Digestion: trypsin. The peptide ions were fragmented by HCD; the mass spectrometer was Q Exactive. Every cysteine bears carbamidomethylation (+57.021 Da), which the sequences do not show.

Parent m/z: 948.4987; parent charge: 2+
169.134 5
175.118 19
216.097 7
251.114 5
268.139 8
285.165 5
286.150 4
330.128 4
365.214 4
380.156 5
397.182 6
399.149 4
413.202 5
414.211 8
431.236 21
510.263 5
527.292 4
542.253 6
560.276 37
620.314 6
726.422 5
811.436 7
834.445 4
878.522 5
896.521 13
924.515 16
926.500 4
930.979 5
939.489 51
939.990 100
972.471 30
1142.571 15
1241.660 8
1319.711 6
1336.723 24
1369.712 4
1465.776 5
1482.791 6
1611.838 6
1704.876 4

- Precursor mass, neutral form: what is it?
  Taking the proton mass 1.00728 off the m/z and then multiplying by 2 gives 1894.983 Da.

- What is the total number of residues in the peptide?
  Peptide length = 17 residues.

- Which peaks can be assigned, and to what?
  y_1 = 175.118, b_2-NH3 = 268.139, b_2 = 285.165, y_2-NH3 = 286.150, b_3-NH3 = 397.182, internal PVTD = 413.202, b_3 = 414.211, y_4 = 431.236, b_4-NH3 = 510.263, b_4 = 527.292, y_5 = 560.276, b_7 = 811.436, b_8 = 924.515, parent-H2O++ = 939.489, parent-NH3++ = 939.990, y_9 = 972.471, y_11 = 1142.571, y_12 = 1241.660, b_12-NH3 = 1319.711, b_12 = 1336.723, y_13 = 1369.712, b_13 = 1465.776, y_14 = 1482.791, y_15 = 1611.838, b_16-NH3 = 1704.876

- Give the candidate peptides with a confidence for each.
  QRELQVGIPVTDEAGQR (99%)

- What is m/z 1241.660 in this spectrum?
  You are looking at y_12 at m/z 1241.660, which corresponds to the last 12 residues (VGIPVTDEAGQR), charge 1+.

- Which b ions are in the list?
  b2, b3, b4, b7, b8, b12 and b13.

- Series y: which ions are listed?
  y1, y4, y5, y9, y11, y12, y13, y14 and y15.

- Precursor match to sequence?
  The m/z should be 948.5003 in theory, so the error is -1.7 ppm.